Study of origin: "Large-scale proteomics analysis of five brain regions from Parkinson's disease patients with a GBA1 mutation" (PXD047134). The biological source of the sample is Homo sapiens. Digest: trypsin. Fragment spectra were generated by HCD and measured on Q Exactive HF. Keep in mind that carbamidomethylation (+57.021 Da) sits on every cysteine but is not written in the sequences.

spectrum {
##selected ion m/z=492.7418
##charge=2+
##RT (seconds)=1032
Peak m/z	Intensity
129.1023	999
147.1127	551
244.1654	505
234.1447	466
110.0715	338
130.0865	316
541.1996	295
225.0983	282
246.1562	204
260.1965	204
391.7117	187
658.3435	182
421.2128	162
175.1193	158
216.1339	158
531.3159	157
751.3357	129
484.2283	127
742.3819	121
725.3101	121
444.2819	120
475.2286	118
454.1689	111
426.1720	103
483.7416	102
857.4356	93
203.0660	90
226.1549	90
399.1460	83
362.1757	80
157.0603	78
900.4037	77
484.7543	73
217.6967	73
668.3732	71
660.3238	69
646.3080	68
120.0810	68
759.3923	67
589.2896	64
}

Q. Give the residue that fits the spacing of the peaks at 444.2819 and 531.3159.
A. The gap amounts to 87.0340; the matching residue is serine (S) at residue mass 87.0320.

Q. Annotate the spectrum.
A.
y1	147.1127
y2	234.1447
y4	444.2819
y5	531.3159
y6	668.3732
y7(2+)	391.7117
b2	203.0660
b4	454.1689
b5	541.1996
b7	751.3357
y1-H2O	129.1023
y1-NH3	130.0865
y2-H2O	216.1339
a4	426.1720
p-NH3(2+)	484.2283
int. HS	225.0983
immonium H	110.0715

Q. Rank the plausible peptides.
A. SDNHSPISK
Estimated confidence: secure

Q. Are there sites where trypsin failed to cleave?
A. It has none.

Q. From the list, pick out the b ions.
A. b2, b4, b5 and b7.

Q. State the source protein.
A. Contactin-1 (CNTN1, Q12860), residues 628 to 636.

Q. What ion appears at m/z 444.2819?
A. Ion: y4. m/z: 444.2819. Corresponds to the last 4 residues (PISK), charge 1+.